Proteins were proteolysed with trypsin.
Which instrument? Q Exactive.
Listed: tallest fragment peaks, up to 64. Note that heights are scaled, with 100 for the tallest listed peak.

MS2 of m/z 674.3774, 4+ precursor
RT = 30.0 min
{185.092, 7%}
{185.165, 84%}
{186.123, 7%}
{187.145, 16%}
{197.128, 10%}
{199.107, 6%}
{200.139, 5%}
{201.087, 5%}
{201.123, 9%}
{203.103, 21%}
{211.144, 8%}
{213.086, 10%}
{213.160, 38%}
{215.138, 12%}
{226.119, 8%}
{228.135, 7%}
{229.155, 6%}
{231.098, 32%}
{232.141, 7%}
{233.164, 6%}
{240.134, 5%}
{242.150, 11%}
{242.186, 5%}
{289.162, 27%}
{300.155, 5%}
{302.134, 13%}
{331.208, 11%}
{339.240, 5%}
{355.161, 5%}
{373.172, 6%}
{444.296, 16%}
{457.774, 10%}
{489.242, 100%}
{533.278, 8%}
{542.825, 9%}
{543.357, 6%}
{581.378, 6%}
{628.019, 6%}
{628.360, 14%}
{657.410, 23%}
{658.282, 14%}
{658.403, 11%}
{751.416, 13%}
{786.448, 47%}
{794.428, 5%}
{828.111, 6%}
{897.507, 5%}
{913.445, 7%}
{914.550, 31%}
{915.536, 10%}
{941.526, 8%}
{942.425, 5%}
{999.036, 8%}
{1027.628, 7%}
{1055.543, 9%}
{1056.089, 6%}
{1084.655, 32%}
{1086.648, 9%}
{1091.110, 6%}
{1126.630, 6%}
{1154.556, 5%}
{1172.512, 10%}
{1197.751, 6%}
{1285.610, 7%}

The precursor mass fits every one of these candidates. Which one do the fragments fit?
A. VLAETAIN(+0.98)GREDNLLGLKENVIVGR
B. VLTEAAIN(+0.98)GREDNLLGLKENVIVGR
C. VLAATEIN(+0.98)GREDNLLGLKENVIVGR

B. Match counts for b and y ions: 18 for A, 21 for B and 17 for C.

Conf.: 90%
Annotated peaks:
232.141  y2
331.208  y3
444.296  y4
543.357  y5
657.410  y6
786.448  y7
914.550  y8
457.774  y8++
1027.628  y9
1084.655  y10
542.825  y10++
1197.751  y11
941.526  y17++
628.019  y17+++
999.036  y18++
1091.110  y20++
1126.630  y21++
751.416  y21+++
794.428  y22+++
828.111  y23+++
213.160  b2
897.507  y8-NH3
185.165  a2
187.145  int(LT-CO)
197.128  int(LT-H2O)
200.139  int(NL-CO)
201.087  int(EA)
203.103  int(TE-CO)
213.086  int(TE-H2O)
215.138  int(LT)
228.135  int(NL)
231.098  int(TE)
242.186  int(LK)
300.155  int(AIN(+0.98))
302.134  int(TEA)
373.172  int(TEAA)